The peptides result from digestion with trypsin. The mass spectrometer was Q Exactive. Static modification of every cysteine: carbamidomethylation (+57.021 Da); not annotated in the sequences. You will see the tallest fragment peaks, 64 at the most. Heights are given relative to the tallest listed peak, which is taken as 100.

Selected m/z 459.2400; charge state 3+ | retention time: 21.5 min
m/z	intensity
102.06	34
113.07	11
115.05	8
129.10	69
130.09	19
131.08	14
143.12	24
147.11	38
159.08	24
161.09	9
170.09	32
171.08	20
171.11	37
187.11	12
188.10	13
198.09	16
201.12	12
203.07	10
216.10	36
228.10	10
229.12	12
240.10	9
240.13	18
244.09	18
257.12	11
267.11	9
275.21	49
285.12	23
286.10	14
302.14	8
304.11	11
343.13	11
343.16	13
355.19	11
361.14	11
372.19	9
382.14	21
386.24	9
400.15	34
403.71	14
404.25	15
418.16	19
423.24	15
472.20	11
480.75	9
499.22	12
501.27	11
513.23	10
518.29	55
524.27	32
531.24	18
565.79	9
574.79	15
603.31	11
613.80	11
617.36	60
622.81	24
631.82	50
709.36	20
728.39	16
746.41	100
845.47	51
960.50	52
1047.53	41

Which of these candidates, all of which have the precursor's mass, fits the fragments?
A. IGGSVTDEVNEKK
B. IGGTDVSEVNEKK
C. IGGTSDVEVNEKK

Answer: C
Matches among the b and y ions: 10 for A, 12 for B and 17 for C.

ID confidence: 0.99
Fragment matches:
* 746.41 = y6
* 129.10 = y1-18
* 617.36 = y5
* 518.29 = y4
* 960.50 = y8
* 845.47 = y7
* 631.82 = y12^2+
* 275.21 = y2
* 1047.53 = y9
* 147.11 = y1
* 171.11 = b2
* 216.10 = internal GGT
* 102.06 = immonium E
* 524.27 = y9^2+
* 143.12 = a2
* 159.08 = internal GT
* 622.81 = y12-18^2+
* 130.09 = y1-17
* 244.09 = internal NE
* 531.24 = b6
* 198.09 = internal GGT-18
* 728.39 = y6-18
* 574.79 = y10^2+
* 404.25 = y3
* 423.24 = y7^2+
* 131.08 = internal GT-28
* 286.10 = internal TSD-18
* 343.16 = internal EVN
* 201.12 = internal VE-28
* 229.12 = internal VE
* 304.11 = internal TSD
* 501.27 = y4-17
* 603.31 = y11^2+
* 472.20 = internal EVNE
* 361.14 = internal GTSD
* 513.23 = b6-18
* 203.07 = internal SD
* 372.19 = internal NEK
* 386.24 = y3-18
* 480.75 = y8^2+
* 565.79 = y10-18^2+
* 302.14 = internal SDV
* 115.05 = internal GG